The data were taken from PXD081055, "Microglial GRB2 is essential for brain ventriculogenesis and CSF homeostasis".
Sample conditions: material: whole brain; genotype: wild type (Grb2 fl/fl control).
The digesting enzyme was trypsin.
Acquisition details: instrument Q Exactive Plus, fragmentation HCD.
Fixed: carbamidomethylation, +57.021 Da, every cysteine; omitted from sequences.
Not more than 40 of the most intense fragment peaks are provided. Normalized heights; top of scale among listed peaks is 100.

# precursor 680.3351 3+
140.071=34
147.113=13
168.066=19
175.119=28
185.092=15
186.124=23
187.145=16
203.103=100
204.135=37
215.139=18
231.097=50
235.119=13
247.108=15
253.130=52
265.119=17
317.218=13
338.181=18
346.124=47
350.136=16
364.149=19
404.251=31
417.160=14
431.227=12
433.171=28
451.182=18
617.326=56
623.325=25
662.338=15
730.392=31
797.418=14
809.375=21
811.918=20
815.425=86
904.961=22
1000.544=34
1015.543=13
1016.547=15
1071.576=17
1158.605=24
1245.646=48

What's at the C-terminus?
K = lysine.

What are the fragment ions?
147.113 (y1+), 204.135 (y2+), 617.326 (y6+), 815.425 (y8+), 1000.544 (y10+), 1071.576 (y11+), 1158.605 (y12+), 1245.646 (y13+), 623.325 (y13++), 730.392 (y15++), 811.918 (y16++), 904.961 (y18++), 231.097 (b2+), 346.124 (b3+), 417.160 (b4+), 186.124 (y2-H2O+), 797.418 (y8-H2O+), 203.103 (a2+), 185.092 (int. PS), 187.145 (int. TI-CO), 215.139 (int. TI), 247.108 (int. YT-H2O), 265.119 (int. YT), 350.136 (int. DAY), 451.182 (int. DAYT)

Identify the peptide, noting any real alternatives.
1) TEDAYTISSAGKPTPSTQGK	99%

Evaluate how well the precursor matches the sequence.
We calculate m/z 680.3358, so the error is -1.0 ppm.

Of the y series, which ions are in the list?
y1, y2, y6, y8, y10, y11, y12, y13, y15, y16 and y18.

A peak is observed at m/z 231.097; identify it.
The peak at m/z 231.097 is b2+: the first 2 residues (TE), charge 1+.

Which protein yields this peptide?
Girdin (Ccdc88a, Q5SNZ0), residues 1763 to 1782 (not unique: other genes encoding it, 1).